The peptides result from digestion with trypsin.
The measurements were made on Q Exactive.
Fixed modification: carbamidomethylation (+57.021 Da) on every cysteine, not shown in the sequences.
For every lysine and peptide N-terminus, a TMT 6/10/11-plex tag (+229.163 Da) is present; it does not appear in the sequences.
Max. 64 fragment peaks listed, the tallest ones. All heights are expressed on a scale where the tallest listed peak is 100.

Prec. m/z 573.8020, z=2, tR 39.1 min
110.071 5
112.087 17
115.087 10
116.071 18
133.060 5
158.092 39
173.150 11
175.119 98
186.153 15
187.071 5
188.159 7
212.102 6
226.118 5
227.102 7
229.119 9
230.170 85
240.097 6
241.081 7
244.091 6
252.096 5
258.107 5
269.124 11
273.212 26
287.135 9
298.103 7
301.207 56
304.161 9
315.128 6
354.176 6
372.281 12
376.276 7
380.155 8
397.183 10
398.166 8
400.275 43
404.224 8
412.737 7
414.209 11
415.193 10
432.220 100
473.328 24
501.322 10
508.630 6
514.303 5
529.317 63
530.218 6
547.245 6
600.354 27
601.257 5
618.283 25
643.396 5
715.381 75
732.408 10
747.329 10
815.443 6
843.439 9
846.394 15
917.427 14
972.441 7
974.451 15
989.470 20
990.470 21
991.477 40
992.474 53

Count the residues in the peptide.
The peptide has 8 residues.

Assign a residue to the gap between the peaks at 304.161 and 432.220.
The match is glutamine (Q): gap 128.059, residue mass 128.059.

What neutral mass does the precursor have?
1145.589 Da. Working: subtract the proton mass 1.00728 from the m/z, then multiply by 2.

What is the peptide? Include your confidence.
1. AVQ[Deamidated]ADQER (0.99)

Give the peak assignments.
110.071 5 none
112.087 17 imm R-NH3
115.087 10 none
116.071 18 none
133.060 5 none
158.092 39 y1-NH3
173.150 11 none
175.119 98 y1
186.153 15 none
187.071 5 AD internal
188.159 7 none
212.102 6 none
226.118 5 none
227.102 7 none
229.119 9 VQ[Deamidated] internal
230.170 85 tag ion
240.097 6 QE-H2O internal
241.081 7 none
244.091 6 DQ internal
252.096 5 none
258.107 5 QE internal
269.124 11 none
273.212 26 a1
287.135 9 y2-NH3
298.103 7 none
301.207 56 b1
304.161 9 y2
315.128 6 ADQ internal
354.176 6 none
372.281 12 a2
376.276 7 none
380.155 8 none
397.183 10 none
398.166 8 none
400.275 43 b2
404.224 8 none
412.737 7 none
414.209 11 y3-H2O
415.193 10 y3-NH3
432.220 100 y3
473.328 24 none
501.322 10 a3
508.630 6 none
514.303 5 none
529.317 63 b3
530.218 6 y4-NH3
547.245 6 y4
600.354 27 b4
601.257 5 y5-NH3
618.283 25 y5
643.396 5 none
715.381 75 b5
732.408 10 none
747.329 10 y6
815.443 6 a6
843.439 9 b6
846.394 15 y7
917.427 14 none
972.441 7 none
974.451 15 none
989.470 20 none
990.470 21 none
991.477 40 none
992.474 53 none